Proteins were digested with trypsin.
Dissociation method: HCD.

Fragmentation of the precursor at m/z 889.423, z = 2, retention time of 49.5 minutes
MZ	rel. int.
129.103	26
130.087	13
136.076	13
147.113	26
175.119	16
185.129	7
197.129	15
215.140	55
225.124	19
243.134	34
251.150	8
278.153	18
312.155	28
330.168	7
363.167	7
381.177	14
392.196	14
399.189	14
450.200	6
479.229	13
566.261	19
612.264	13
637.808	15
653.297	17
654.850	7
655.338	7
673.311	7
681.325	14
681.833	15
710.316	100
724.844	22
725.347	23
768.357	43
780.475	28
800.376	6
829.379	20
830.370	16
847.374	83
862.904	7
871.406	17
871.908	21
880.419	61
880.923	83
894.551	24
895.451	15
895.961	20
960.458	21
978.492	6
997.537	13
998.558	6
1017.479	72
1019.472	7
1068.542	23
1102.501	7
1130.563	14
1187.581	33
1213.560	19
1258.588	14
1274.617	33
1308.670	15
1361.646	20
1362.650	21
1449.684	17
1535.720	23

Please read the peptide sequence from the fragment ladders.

The uncharged mass of the precursor at m/z 889.423 (2+) is 1776.831 Da.

y ions read from the C-terminal end; the starting point is water plus a proton (19.018):
y1 147.113: +128.095 = K
y2 278.153: +131.040 = M
y3 392.196: +114.043 = N
y4 479.229: +87.033 = S
y5 566.261: +87.032 = S
y6 653.297: +87.036 = S
y7 710.316: +57.019 = G
y8 847.374: +137.058 = H
y9 960.458: +113.084 = L/I
y10 1017.479: +57.021 = G
y11 1130.563: +113.084 = L/I
y12 1187.581: +57.018 = G
y13 1274.617: +87.036 = S
y14 1361.646: +87.029 = S
y16 1535.720: +174.074 = a mass that would fit S + S
Subtracting the last y ion from MH+: 242.12 = a gap that could be E + L/I, or K + N, or N + Q

We read the b series from the N-terminus, starting from a proton (1.007):
b2 243.134: +242.127 = a gap that could be E + L/I, or K + N
b3 330.168: +87.034 = S
b? 1068.542: +738.374 = residues not identified by this step

Joining the ladders at b 330.168 and y 1361.646: 87.03 = S

From these steps alone: [242.127 Da]SSSSGLGLHGSSSNMK. I and L are not distinguished.

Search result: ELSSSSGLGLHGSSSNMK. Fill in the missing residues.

The gap of 242.127 is EL, calculated 242.127.
Whole peptide: calculated 1776.831 Da, measured 1776.831.

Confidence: 0.99
Marked peaks: 129.103 [y1-18] | 130.087 [y1-17] | 147.113 [y1] | 215.140 [a2] | 225.124 [b2-18] | 243.134 [b2] | 251.150 [int(LH)] | 278.153 [y2] | 312.155 [b3-18] | 330.168 [b3] | 392.196 [y3] | 399.189 [b4-18] | 479.229 [y4] | 566.261 [y5] | 637.808 [y13(2+)] | 653.297 [y6] | 681.325 [y14(2+)] | 681.833 [y14(2+) iso1] | 710.316 [y7] | 724.844 [y15(2+)] | 725.347 [y15(2+) iso1] | 768.357 [y16(2+)] | 800.376 [b9-18] | 847.374 [y8] | 880.419 [precursor-18(2+)] | 880.923 [precursor-18(2+) iso1] | 960.458 [y9] | 1017.479 [y10] | 1068.542 [b11] | 1130.563 [y11] | 1187.581 [y12] | 1274.617 [y13] | 1361.646 [y14] | 1362.650 [y14 iso1] | 1535.720 [y16]